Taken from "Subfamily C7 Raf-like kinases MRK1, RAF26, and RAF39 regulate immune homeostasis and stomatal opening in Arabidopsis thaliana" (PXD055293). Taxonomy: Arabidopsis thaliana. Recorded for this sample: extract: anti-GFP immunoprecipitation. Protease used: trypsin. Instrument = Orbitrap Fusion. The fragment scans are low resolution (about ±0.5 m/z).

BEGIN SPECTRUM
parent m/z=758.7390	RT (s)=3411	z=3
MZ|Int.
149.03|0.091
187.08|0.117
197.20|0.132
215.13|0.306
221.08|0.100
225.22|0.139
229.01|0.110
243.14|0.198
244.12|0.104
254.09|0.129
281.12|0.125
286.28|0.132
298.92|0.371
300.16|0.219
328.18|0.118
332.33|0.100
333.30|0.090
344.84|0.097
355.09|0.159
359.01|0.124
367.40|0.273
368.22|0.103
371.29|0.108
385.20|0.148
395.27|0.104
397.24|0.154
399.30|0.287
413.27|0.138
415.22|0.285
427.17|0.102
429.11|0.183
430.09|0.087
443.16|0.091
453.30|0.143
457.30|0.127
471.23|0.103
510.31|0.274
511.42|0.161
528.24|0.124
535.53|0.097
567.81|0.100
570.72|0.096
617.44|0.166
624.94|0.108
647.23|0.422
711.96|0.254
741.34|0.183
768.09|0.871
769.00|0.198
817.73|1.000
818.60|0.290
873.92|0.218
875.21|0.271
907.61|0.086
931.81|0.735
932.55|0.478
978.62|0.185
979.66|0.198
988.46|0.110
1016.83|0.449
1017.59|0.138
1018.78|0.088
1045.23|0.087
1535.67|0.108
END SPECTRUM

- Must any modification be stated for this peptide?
  No modification to report.

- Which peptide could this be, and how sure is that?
  ELGIDIVIEGTGVFVDREGAGK
Match probability: 99%
Next best: none in contention

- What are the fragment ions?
  187.08 y2-NH3
215.13 a2
225.22 b2-H2O
243.14 b2
332.33 y4
395.27 b4-H2O
413.27 b4
510.31 b5-H2O
528.24 b5
567.81 y11 2+
570.72 b11 2+
617.44 y6
647.23 y13 2+
768.09 y15 2+
817.73 y16 2+
873.92 y17 2+
907.61 b17 2+
931.81 y18 2+
978.62 y9
988.46 y19 2+
1016.83 y20 2+

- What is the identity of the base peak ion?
  The ion at m/z 817.73 is y16 2+, corresponding to the last 16 residues (VIEGTGVFVDREGAGK), charge 2+.